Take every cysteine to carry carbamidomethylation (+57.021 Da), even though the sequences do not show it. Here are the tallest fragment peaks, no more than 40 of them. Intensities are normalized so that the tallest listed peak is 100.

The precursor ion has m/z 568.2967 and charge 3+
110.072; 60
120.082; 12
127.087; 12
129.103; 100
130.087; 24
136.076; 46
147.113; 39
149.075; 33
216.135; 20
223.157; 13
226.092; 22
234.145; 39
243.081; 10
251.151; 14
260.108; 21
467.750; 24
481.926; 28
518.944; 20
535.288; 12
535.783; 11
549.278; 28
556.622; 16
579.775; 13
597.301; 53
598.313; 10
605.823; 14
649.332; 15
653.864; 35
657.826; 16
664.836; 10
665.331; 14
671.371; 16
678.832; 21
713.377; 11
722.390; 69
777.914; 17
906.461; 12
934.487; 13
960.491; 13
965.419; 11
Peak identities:
110.072	H immonium
129.103	y1-H2O
130.087	y1-NH3
136.076	Y immonium
147.113	y1
216.135	y2-H2O
223.157	int. HL-CO
234.145	y2
243.081	b2-NH3
251.151	int. HL
260.108	b2
597.301	b10++
653.864	y11++
678.832	b11++
713.377	y12-H2O++
722.390	y12++
777.914	y13-NH3++
Top candidate: MQHLNDRLANYLSK
Reliability: fairly high
Modifications: none
Formula: C73H119N23O22S
Theoretical neutral mass: 1701.8621 Da
Precursor mass error: +3.6 ppm
Explained intensity: 61%
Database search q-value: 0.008
Cleavage: one end was not made by the enzyme

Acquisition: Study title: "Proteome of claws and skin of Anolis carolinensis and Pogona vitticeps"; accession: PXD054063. Species listed for the study: Anolis carolinensis and Pogona vitticeps. Digestion enzyme: trypsin. Data were collected with HCD fragmentation on Orbitrap Exploris 480.